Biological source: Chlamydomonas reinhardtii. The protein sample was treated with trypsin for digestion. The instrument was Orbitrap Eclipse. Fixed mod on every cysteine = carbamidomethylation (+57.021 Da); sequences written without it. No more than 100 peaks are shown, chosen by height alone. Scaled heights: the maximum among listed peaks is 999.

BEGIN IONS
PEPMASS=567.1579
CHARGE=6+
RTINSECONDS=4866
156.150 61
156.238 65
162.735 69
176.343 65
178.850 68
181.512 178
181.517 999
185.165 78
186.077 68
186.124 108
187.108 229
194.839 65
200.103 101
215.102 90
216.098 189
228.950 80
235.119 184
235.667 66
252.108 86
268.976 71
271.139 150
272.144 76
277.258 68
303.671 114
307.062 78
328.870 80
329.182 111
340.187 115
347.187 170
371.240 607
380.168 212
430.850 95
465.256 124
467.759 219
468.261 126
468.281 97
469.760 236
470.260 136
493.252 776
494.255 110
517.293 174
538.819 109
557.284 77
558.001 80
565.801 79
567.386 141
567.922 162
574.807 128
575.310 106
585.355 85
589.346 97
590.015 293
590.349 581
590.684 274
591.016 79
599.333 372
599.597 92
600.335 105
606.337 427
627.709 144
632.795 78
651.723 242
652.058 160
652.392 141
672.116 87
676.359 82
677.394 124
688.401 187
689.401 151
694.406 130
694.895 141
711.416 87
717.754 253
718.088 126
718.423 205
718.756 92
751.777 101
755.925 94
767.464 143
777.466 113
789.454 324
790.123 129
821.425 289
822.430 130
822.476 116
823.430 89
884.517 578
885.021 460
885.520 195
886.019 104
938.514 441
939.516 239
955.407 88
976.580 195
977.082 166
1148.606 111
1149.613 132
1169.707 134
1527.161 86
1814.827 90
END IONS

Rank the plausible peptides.
HNAGILSQLVDVAQAIPHLAGLLKPELPMPVR, probability 99%

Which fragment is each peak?
371.240  y3+ +PVR
186.124  y3++
599.333  y5+ +PM
938.514  y8+ +PEL
469.760  y8++
590.349  y10++ +LK
767.464  y14++
884.517  y16++ +PH
590.015  y16+++
627.709  y17+++ +I
976.580  y18++ +A
717.754  y20+++ +AQ
252.108  b2+ +HN
380.168  b4+ +AG
493.252  b5+ +I
606.337  b6+ +L
303.671  b6++
347.187  b7++ +S
821.425  b8+ +Q
467.759  b9++ +L
517.293  b10++ +V
1148.606  b11+ +D
574.807  b11++
465.256  a5+
187.108  internal-VD-CO
200.103  internal-AQ
215.102  internal-VD
216.098  internal-SQ
235.119  internal-PH
271.139  internal-AQA
329.182  internal-LSQ
340.187  internal-PEL
468.281  internal-LKPE
589.346  internal-PHLAGL
468.261  b9++ iso1
470.260  y8++ iso1
494.255  b5+ iso1
575.310  b11++ iso1
600.335  y5+ iso1
718.088  y20+++ iso1
718.423  y20+++ iso2
718.756  y20+++ iso3
822.430  b8+ iso1
823.430  b8+ iso2
885.021  y16++ iso1
885.520  y16++ iso2
886.019  y16++ iso3
939.516  y8+ iso1
977.082  y18++ iso1
1149.613  b11+ iso1

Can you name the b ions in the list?
b2, b4, b5, b6, b7, b8, b9, b10 and b11.

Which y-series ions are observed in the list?
y3, y5, y8, y10, y14, y16, y17, y18 and y20.